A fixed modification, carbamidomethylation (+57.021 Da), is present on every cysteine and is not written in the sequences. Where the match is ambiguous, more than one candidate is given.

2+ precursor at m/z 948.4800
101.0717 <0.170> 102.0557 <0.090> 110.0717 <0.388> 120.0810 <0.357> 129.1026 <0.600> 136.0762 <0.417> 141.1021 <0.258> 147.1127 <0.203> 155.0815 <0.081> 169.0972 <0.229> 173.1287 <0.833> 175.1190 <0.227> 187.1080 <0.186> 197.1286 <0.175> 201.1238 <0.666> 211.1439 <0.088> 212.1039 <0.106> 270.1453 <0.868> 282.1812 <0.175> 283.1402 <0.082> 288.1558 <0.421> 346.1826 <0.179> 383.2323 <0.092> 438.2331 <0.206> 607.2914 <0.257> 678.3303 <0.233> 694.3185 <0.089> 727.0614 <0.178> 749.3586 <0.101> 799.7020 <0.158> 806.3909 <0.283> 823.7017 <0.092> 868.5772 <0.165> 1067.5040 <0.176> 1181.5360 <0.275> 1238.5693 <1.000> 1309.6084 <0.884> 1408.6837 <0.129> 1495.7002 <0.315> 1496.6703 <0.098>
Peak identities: 346.1826 [y4], 607.2914 [y7], 678.3303 [y8], 749.3586 [y9], 806.3909 [y10], 1067.5040 [y13], 1181.5360 [y15], 1238.5693 [y16], 1309.6084 [y17], 1408.6837 [y18], 1495.7002 [y19], 201.1238 [b2], 288.1558 [b3], 270.1453 [b3-H2O], 383.2323 [b4-H2O], 173.1287 [a2], 169.0972 [int(SV-H2O)], 187.1080 [int(SV)], 120.0810 [imm(F)]
Peptide call: SISISVAGGGGGFGAAGGFGGRG 0.90
Bonds covered: 13 of 22 | Taxon: Homo sapiens | Neutral mass: 1894.945 Da

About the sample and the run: The sample analysed here came from Homo sapiens. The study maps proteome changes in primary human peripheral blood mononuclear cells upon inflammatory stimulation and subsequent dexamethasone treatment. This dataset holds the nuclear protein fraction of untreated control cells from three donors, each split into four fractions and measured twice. Experimental condition: material: peripheral blood mononuclear cells; treatment: untreated control; extract: nuclear proteins; method: Q Exactive LC-MS/MS. Ion dissociation was performed by HCD.